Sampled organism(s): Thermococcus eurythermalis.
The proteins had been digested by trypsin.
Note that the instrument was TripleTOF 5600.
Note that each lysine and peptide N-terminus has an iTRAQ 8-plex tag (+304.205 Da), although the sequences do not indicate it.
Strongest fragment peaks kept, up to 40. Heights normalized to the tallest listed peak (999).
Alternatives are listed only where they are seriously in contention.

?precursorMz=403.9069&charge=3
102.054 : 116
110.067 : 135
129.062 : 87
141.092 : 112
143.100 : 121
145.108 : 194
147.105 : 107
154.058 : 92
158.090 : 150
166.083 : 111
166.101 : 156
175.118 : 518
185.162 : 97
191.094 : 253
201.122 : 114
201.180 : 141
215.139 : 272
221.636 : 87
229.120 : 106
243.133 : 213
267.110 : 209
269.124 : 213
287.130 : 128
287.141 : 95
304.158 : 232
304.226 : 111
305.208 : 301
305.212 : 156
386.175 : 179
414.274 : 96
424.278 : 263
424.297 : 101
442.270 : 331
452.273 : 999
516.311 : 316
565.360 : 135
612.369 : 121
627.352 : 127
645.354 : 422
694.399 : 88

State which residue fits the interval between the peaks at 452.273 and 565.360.
A residue mass of 113.084, that of leucine or isoleucine (L/I), matches the observed gap of 113.087.

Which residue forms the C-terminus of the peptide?
R (arginine).

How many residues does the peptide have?
Residue count: 7.

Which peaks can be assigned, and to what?
175.118	y1
304.158	y2
516.311	y4
645.354	y5
452.273	b1
565.360	b2
694.399	b3
158.090	y1-17
287.130	y2-17
627.352	y5-18
424.278	a1
215.139	IE-28 internal
243.133	IE internal
102.054	Imm-E
305.208	whole tag

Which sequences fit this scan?
FIEIVER
Estimated confidence: very high